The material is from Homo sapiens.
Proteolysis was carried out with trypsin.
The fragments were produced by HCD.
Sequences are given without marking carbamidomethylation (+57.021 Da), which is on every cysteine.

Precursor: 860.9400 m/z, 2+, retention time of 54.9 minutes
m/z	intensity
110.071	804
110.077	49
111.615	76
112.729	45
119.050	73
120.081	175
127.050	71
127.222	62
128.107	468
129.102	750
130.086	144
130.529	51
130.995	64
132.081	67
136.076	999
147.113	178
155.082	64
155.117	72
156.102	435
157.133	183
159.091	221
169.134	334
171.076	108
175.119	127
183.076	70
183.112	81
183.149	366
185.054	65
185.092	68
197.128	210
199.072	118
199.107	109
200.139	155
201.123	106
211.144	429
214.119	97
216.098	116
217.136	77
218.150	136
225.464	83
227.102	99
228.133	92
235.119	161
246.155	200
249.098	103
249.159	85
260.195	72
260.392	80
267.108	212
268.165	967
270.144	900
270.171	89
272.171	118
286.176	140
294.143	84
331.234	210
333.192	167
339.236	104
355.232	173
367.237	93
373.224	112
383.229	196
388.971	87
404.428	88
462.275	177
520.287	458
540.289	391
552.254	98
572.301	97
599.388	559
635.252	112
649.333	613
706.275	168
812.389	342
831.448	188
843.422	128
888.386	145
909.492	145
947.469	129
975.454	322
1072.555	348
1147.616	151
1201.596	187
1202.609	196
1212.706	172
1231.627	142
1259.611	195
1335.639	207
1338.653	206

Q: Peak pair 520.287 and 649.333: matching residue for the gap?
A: They sit 129.046 apart, and that matches glutamate (E) (residue mass 129.043).

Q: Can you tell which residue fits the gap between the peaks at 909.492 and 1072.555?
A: Spacing 163.063 -> tyrosine (Y), residue mass 163.063.

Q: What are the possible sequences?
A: [+42.0106]-INIHEYYLGNMLAK (99%)

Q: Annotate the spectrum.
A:
imm(H) 110.07
a1 128.11
y1-H2O 129.10
y1-NH3 130.09
imm(Y) 136.08
y1 147.11
b1 156.10
y2-H2O 200.14
y2-NH3 201.12
y2 218.15
int NI 228.13
int HE-H2O 249.10
int HE 267.11
b2 270.14
y3 331.23
a3 355.23
b3 383.23
y4 462.28
b4 520.29
b5 649.33
b6 812.39
y8 909.49
b7 975.45
y9 1072.56
y10 1201.60
y10 M+1 1202.61
b10 1259.61
y11 1338.65

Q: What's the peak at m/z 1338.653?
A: At m/z 1338.653: y11, corresponding to the last 11 residues (HEYYLGNMLAK), charge 1+.